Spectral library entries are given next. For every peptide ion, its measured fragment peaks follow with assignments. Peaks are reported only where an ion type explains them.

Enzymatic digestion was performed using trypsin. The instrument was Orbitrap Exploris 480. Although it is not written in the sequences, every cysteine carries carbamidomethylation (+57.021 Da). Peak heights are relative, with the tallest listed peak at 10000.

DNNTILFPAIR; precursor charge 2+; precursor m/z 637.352
120.081 9360 F immonium
175.119 1533 y1
230.077 1156 b2
374.243 1049 internal ILF
427.156 1313 b4-H2O
445.167 1505 b4
456.293 2954 y4
603.362 4502 y5
716.445 10000 y6
829.528 4041 y7
930.581 1970 y8
Probability: 99%

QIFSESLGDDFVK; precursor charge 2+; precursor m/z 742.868
120.081 5063 F immonium
129.102 462 y1-H2O
130.086 383 y1-NH3
147.113 1022 y1
199.071 607 internal SE-H2O
207.113 699 internal FS-CO
214.155 6191 a2
217.082 453 internal SE
217.097 669 internal FS-H2O
224.140 1333 b2-H2O
225.124 314 b2-NH3
235.108 619 internal FS
242.150 1726 b2
246.182 754 y2
286.104 324 internal SES-H2O
288.083 264 internal GDD
304.114 270 internal SES
371.209 517 b3-H2O
372.191 682 b3-NH3
389.219 405 b3
393.250 1218 y3
435.151 456 internal GDDF
459.223 614 b4-NH3
508.276 1637 y4
587.283 341 b5-H2O
623.303 673 y5
674.314 323 b6-H2O
680.324 4297 y6
787.398 211 b7-H2O
793.408 1975 y7
862.429 280 b8
880.440 5767 y8
959.449 325 b9-H2O
991.471 920 y9-H2O
1009.482 2356 y9
1074.473 2103 b10-H2O
1078.505 334 y10-H2O
1079.488 195 y10-NH3
1096.515 6118 y10
1221.543 1349 b11-H2O
1225.572 627 y11-H2O
1243.584 10000 y11
1320.611 403 b12-H2O
1356.668 239 y12
Probability: 99%

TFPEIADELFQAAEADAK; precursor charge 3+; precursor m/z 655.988
120.081 10000 F immonium
129.102 1156 y1-H2O
130.086 692 y1-NH3
147.113 932 y1
199.108 693 internal PE-CO
201.087 648 internal AE
218.150 2460 y2
221.129 6836 a2
227.103 3025 internal PE
249.124 847 b2
276.134 1500 internal FQ
316.114 514 internal ADE
333.177 1164 y3
340.187 2250 internal PEI
347.172 443 internal FQA
387.151 522 internal AEAD
393.191 973 y8-H2O²⁺
404.214 1848 y4
411.223 1062 internal PEIA
429.199 731 internal EIAD
515.247 638 y5-H2O
526.251 2490 internal PEIAD
533.256 1498 y5
604.294 5034 y6
675.330 8374 y7
785.378 739 y8-H2O
786.364 3257 y8-NH3
803.388 3867 y8
885.401 906 b8-H2O
903.412 1193 b8
950.454 2825 y9
1307.623 634 y12
Probability: 99%